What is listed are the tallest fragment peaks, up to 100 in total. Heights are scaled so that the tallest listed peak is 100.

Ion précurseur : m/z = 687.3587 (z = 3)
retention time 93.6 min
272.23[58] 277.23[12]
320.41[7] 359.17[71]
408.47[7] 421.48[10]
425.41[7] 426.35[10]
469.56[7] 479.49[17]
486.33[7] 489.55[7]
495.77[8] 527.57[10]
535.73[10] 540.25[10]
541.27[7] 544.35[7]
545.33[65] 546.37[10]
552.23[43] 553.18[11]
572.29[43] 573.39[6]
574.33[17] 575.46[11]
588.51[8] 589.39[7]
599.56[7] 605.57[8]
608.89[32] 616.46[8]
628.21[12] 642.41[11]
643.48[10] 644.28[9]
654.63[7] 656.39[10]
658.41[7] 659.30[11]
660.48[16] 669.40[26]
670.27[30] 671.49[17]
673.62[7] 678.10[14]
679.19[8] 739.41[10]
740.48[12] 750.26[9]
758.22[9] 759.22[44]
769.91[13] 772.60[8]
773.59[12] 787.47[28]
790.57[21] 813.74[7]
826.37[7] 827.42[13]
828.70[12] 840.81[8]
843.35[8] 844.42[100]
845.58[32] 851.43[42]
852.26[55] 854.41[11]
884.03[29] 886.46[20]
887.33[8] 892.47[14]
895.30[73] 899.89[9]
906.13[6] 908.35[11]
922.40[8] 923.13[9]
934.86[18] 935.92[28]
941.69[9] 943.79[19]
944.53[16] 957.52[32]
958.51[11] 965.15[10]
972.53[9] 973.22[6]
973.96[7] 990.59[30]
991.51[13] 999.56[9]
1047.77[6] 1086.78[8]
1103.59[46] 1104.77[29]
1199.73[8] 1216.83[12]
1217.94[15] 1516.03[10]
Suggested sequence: LYGGNGDLSLLLGNQWSPR, almost certain, 99%
Precursor mass error: +2.7 ppm; Matched intensity: 51%; Neutral mass: 2059.054 Da; Peptide ends: one end was not made by the enzyme
Peak annotations: 272.23: y2, 277.23: b2, 359.17: y3, 479.49: y8^2+, 495.77: b10^2+, 535.73: y9^2+, 544.35: b6-H2O, 545.33: y4, 546.37: y4 M+1, 552.23: b11^2+, 608.89: b12^2+, 656.39: y5-NH3, 659.30: b7-H2O, 750.26: y13^2+, 787.47: y6, 827.42: y7-NH3, 844.42: y7, 845.58: y7 M+1, 851.43: b16^2+, 892.47: y17^2+, 895.30: b17^2+, 943.79: b18^2+, 957.52: y8, 958.51: y8 M+1, 965.15: y18-H2O^2+, 972.53: b10-H2O, 973.96: y18^2+, 990.59: b10, 991.51: b10 M+1, 1103.59: b11, 1104.77: b11 M+1, 1216.83: b12

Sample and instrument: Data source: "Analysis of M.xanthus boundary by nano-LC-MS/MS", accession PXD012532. Derived from Myxococcus xanthus DK 1622. Proteomics of Myxococcus xanthus colony boundaries formed between wild-type DK1622 and the incompatible immunity mutant ΔMXAN_0049 on agar plates. Cells from the boundary zone are compared with cells from non-boundary interaction zones (DK1622 against DK1622 and ΔMXAN_0049 against ΔMXAN_0049), with three biological replicates each. Conditions of this sample: strain: DK1622; material: colony cells from interaction zone; medium: CTT agar (1.5%); pairing: wild type with wild type (non-boundary); genotype: wild type. Proteins were digested with trypsin. Mass spectrometer: LTQ Orbitrap Velos. Fragmentation method: CID. Expect fragment mass errors of up to 0.5 m/z.